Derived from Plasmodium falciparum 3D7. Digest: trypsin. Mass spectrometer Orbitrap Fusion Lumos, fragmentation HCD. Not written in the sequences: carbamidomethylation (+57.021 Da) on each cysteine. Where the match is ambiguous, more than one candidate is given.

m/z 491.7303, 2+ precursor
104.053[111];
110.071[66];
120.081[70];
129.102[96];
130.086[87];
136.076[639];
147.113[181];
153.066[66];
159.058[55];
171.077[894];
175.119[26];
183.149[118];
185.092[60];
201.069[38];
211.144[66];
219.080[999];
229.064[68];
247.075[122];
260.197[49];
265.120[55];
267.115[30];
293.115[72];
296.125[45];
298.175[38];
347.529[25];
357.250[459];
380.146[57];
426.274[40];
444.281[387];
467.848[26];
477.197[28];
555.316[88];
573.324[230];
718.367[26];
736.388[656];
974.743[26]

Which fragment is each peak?
104.053 is Imm-M; 129.102 is y_1-H2O; 130.086 is y_1-NH3; 136.076 is Imm-Y; 147.113 is y_1; 183.149 is internal-PI-CO; 185.092 is internal-SP; 211.144 is internal-PI; 219.080 is a_2; 229.064 is b_2-H2O; 247.075 is b_2; 260.197 is y_2; 265.120 is internal-YE-CO; 293.115 is internal-YE; 298.175 is internal-SPI; 357.250 is y_3; 380.146 is internal-YES; 426.274 is y_4-H2O; 444.281 is y_4; 477.197 is internal-YESP; 555.316 is y_5-H2O; 573.324 is y_5; 736.388 is y_6

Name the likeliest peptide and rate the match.
1. DMYESPIK - 99%

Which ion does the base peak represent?
The signal at m/z 219.080 corresponds to a_2, namely the first 2 residues (DM), charge 1+, minus CO.